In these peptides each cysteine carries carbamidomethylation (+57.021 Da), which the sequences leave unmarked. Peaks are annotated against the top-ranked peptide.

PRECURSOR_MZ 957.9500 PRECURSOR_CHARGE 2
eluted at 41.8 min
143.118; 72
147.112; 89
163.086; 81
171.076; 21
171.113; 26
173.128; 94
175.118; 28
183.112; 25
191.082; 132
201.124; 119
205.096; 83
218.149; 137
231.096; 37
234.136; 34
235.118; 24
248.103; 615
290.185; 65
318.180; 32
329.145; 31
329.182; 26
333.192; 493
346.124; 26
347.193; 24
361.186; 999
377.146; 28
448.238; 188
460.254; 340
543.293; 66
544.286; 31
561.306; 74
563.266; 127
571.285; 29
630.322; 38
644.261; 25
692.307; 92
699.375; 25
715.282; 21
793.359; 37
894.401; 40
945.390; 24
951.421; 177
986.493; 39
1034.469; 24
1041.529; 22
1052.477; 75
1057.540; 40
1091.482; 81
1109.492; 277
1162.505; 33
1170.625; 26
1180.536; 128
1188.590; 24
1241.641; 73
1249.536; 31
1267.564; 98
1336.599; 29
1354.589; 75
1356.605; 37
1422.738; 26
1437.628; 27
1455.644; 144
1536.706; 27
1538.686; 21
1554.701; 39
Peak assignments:
143.12  int(GI-28)
147.11  y1
163.09  a1
171.11  int(GI)
191.08  b1
201.12  y2-17
218.15  y2
231.10  int(TE)
248.10  b2
329.18  y3-18
333.19  a3
346.12  int(TED)
347.19  y3
361.19  b3
448.24  y4
460.25  b4
543.29  b5-18
561.31  b5
563.27  y5
630.32  b6-18
692.31  y6
793.36  y7
894.40  y8
951.42  y9
1034.47  y10-18
1052.48  y10
1091.48  y11-18
1109.49  y11
1162.51  y12-18
1180.54  y12
1249.54  y13-18
1267.56  y13
1336.60  y14-18
1354.59  y14
1437.63  y15-18
1455.64  y15
1536.71  y16-18
1554.70  y16
Best match: [+43.0058]-FGIVTSSAGTGTTEDTEAK
ID confidence: secure, 99%
PTMs: carbamylation on the N-terminus | Chemical formula: C79H127N21O34 | Cleavages seen: 18 of 18 | Source protein: SAP domain-containing ribonucleoprotein (SARNP, P82979)

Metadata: Sampled organism(s): Homo sapiens. Recorded for this sample: material: lung tissue; clinical group: lung squamous cell carcinoma tumor; method: label-free LC-MS/MS, Q Exactive, basic reversed-phase fractionation; fraction: bRPLC fraction 10. enzyme=trypsin. For these spectra the fragmentation method was HCD.